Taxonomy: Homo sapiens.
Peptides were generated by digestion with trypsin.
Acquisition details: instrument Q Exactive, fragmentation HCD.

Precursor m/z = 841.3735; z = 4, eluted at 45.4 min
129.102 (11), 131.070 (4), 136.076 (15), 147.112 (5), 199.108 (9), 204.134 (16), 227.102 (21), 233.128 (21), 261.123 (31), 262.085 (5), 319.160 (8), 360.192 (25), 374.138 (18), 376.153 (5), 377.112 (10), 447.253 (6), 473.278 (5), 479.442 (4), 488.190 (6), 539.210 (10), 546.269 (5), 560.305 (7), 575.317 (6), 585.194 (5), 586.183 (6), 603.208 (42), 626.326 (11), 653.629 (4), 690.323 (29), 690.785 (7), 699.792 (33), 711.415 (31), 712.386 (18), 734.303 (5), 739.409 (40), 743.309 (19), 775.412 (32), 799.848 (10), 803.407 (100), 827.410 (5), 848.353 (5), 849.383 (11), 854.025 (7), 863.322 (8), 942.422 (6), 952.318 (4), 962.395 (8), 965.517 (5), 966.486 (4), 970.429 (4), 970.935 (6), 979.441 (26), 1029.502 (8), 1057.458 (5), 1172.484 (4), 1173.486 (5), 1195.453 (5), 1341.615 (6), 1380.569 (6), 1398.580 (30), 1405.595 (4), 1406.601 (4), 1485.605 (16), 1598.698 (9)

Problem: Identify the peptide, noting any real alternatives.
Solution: RM(+15.99)LESGLPEM(+15.99)NDPYVLSPEDDDDHQKDGK, firm

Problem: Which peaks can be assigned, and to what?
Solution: 147.112 is y1, 204.134 is y2, 319.160 is y3, 447.253 is y4, 575.317 is y5, 712.386 is y6, 827.410 is y7, 942.422 is y8, 1057.458 is y9, 1172.484 is y10, 1398.580 is y12, 699.792 is y12 2+, 1485.605 is y13, 743.309 is y13 2+, 1598.698 is y14, 799.848 is y14 2+, 849.383 is y15 2+, 979.441 is y17 2+, 854.025 is y22 3+, 546.269 is b4, 690.323 is b6, 803.407 is b7, 1029.502 is b9, 1405.595 is b12, 129.102 is y1-H2O, 1380.569 is y12-H2O, 690.785 is y12-H2O 2+, 734.303 is y13-H2O 2+, 970.429 is y17-H2O 2+, 970.935 is y17-NH3 2+, 626.326 is b6-CH4SO, 739.409 is b7-CH4SO, 1341.615 is b12-CH4SO, 775.412 is a7, 199.108 is internal-PE-CO, 227.102 is internal-PE, 233.128 is internal-PY-CO, 261.123 is internal-PY, 262.085 is internal-M(+15.99)N, 360.192 is internal-PYV, 374.138 is internal-PEM(+15.99), 376.153 is internal-DPY, 377.112 is internal-M(+15.99)ND, 473.278 is internal-PYVL, 560.305 is internal-PYVLS, 603.208 is internal-PEM(+15.99)ND, 136.076 is immonium Y, 1173.486 is y10 iso1, 1406.601 is b12 iso1

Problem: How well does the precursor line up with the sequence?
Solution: That is an error of -2.0 ppm, since the calculated m/z is 841.3751.

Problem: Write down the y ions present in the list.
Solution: y1, y2, y3, y4, y5, y6, y7, y8, y9, y10, y12, y13, y14, y15, y17 and y22.

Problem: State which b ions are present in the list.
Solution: b4, b6, b7, b9 and b12.

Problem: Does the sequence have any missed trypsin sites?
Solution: 2 found, after R1 and K26.